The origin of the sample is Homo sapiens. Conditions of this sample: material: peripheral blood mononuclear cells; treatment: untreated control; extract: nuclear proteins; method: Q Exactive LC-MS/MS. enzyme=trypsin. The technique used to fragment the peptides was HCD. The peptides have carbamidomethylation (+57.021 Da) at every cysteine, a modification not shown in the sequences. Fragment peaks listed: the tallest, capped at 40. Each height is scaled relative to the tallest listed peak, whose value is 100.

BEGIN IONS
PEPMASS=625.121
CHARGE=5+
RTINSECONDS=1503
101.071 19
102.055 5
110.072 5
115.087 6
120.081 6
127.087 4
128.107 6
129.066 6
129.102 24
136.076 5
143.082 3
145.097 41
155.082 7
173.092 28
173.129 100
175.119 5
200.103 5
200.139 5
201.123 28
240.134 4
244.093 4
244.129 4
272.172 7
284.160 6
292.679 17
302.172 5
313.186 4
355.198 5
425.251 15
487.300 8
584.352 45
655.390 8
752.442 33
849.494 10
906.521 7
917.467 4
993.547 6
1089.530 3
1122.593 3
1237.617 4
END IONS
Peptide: TVTAAGAENIQQKTDEKVDESGPPAPSKPR [90%]
Modified residues: none; Molecular formula: C131H217N39O49; Calculated monoisotopic mass: 3120.5687 Da; Share of listed intensity explained: 88%; Backbone bonds with an ion: 13 of 29; Protein: Sister chromatid cohesion protein PDS5 homolog A (PDS5A, Q29RF7); Species: Homo sapiens; Stretches of unproven order: T1-V2, A4-V18, S27-K28
Annotation: 101.07 [Imm-Q]; 102.06 [Imm-E]; 115.09 [internal AA-CO]; 127.09 [internal GP-CO]; 129.07 [internal AG]; 143.08 [internal AA]; 145.10 [internal TA-CO]; 155.08 [internal GP]; 173.09 [internal TA]; 173.13 [a2]; 175.12 [y1]; 200.10 [internal AAG]; 201.12 [b2]; 244.09 [internal EN]; 244.13 [internal TAA]; 272.17 [y2]; 284.16 [b3-H2O]; 292.68 [y5²⁺]; 302.17 [b3]; 313.19 [internal PSK]; 355.20 [b4-H2O]; 425.25 [y8²⁺]; 487.30 [y4]; 584.35 [y5]; 655.39 [y6]; 752.44 [y7]; 849.49 [y8]; 906.52 [y9]; 993.55 [y10]; 1122.59 [y11]; 1237.62 [y12]